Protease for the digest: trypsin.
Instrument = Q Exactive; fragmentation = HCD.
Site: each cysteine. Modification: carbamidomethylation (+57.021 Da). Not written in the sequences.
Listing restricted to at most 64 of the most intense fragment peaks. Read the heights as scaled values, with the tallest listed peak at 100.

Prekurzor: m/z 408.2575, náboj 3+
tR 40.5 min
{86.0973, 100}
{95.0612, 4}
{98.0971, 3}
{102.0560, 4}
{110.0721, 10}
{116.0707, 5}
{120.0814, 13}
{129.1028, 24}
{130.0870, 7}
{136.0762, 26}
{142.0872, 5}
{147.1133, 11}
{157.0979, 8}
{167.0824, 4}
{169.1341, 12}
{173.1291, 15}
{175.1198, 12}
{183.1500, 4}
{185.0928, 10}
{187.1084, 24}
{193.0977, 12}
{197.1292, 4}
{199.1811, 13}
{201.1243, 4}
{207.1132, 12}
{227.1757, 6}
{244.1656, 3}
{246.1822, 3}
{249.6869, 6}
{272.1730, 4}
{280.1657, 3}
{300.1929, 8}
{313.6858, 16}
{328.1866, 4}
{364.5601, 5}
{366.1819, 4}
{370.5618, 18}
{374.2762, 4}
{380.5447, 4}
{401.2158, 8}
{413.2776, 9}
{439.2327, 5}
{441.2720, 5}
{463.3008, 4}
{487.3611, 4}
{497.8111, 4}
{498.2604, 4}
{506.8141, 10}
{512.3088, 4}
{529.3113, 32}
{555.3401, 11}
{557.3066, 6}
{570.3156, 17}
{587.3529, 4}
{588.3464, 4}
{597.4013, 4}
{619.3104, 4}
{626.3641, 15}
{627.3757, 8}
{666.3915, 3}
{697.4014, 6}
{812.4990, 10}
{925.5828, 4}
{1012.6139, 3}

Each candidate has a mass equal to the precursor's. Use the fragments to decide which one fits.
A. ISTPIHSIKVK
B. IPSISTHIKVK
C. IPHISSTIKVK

B, which is IPSISTHIKVK.

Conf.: very high
Interpreted peaks: 147.1133: y1+, 246.1822: y2+, 374.2762: y3+, 487.3611: y4+, 812.4990: y7+, 925.5828: y8+, 463.3008: y8++, 1012.6139: y9+, 506.8141: y9++, 555.3401: y10++, 370.5618: y10+++, 129.1028: y1-H2O+, 130.0870: y1-NH3+, 497.8111: y9-H2O++, 280.1657: b3-H2O+, 183.1500: a2+, 439.2327: internal ISTH, 86.0973: immonium L/I, 110.0721: immonium H